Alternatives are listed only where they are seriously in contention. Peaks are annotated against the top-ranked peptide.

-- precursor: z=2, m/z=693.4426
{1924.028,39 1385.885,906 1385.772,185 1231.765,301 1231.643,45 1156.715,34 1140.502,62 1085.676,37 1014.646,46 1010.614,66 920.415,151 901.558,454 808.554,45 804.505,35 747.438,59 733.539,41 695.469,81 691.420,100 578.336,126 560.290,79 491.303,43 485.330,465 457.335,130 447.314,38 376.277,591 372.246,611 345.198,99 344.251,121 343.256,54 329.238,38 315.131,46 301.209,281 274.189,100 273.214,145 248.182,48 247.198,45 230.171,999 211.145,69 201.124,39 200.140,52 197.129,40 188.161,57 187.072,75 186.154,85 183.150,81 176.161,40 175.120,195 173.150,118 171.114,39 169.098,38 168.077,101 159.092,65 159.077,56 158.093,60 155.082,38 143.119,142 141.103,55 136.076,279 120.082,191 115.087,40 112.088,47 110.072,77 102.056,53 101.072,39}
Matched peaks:
230.171 → cleaved tag
273.214 → a(1)
301.209 → b(1)
344.251 → a(2)
372.246 → b(2)
376.277 → y(1)
457.335 → a(3)
485.330 → b(3)
491.303 → y(2)
578.336 → y(3)
691.420 → y(4)
695.469 → b(5)
804.505 → y(5)
808.554 → b(6)
901.558 → y(6)
1010.614 → b(8)
1014.646 → y(7)
1085.676 → y(8)
1385.885 → prec
Ranked matches:
1) [TMT6plex]-AALPLLSDK[TMT6plex]: 99%
Elemental formula: C58[13C]8H114N12[15N]2O17; Mass error: +0.8 ppm; Share of listed intensity explained: 59%; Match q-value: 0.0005; Protein match: Enoyl-[acyl-carrier-protein] reductase [NADH] (fabI1, Q0K919); Residues: 130-138; Protein's organism: Cupriavidus necator; Precursor neutral mass: 1384.871 Da

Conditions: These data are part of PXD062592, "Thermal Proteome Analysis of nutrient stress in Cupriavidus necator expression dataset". In terms of species, the sample is from Cupriavidus necator H16. Sample conditions: strain: H16; material: cells. The enzyme used for digestion was trypsin. Acquired on Q Exactive. The software merged each recognised isotope cluster into one peak at charge 1.